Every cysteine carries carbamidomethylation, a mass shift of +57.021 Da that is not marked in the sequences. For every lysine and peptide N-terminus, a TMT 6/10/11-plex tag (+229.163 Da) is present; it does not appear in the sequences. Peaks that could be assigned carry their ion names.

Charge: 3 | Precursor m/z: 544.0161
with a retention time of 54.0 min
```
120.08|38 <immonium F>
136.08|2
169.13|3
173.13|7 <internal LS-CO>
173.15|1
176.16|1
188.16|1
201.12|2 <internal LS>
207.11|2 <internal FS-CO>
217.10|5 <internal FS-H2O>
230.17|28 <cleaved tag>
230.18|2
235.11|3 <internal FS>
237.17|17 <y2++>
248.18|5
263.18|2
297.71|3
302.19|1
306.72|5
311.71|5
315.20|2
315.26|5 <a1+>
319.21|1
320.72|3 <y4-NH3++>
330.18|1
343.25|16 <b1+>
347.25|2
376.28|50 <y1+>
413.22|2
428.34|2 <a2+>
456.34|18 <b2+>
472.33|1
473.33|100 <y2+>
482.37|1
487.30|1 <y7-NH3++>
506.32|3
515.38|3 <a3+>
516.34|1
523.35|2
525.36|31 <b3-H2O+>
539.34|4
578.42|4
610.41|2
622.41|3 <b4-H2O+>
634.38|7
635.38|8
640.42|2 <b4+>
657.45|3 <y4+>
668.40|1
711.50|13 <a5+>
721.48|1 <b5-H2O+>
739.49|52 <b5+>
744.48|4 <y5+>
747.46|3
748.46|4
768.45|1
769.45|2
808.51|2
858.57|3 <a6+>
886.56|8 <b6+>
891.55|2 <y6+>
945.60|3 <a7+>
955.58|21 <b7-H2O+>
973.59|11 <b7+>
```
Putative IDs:
1. LLSPVFSIAPK	99%
Modifications: only the fixed ones; Chemical formula: C73[13C]8H134N14[15N]2O18; Monoisotopic mass: 1629.0271 Da; Cleavages seen: 8 of 10; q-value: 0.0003; Stretches of unproven order: S3-P4, I8-A9

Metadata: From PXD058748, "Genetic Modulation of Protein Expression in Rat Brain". Sample: Rattus norvegicus. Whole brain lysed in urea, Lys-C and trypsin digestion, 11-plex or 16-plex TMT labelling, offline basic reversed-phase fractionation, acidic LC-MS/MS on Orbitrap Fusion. Experimental condition: material: whole brain. Protease: trypsin. Note that the data were acquired on Orbitrap Fusion with HCD fragmentation.